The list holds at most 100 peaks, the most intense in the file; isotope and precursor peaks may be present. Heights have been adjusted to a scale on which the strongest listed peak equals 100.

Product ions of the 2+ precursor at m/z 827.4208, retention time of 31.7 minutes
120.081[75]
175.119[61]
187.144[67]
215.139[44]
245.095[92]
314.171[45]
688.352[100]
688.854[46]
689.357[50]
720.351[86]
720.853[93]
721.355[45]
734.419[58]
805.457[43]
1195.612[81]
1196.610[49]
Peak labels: 175.119 y1, 734.419 y6, 805.457 y7, 1195.612 y10, 215.139 b2, 187.144 a2, 245.095 internal PM[+15.9949], 314.171 internal EAL, 120.081 Imm-F, 1196.610 y10 M+1
Candidates, best first:
  TLPM[+15.9949]FNEALAFVER (strong)
Modified residues: oxidation on M4 | Monoisotopic mass: 1652.8232 Da | Precursor error: +2.3 ppm | Explained intensity: 59% | Bonds covered: 5 of 13 | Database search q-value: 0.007 | Order taken from the database: T1-L2, P3-M4, F5-E7, L9-E13

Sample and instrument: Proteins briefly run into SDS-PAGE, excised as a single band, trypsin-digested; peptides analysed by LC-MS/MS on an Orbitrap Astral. Conditions of this sample: material: biological traces on historical clothing; extract: SDS-PAGE single band, trypsin digest. The enzyme used for digestion was trypsin. Data were collected on Orbitrap Astral.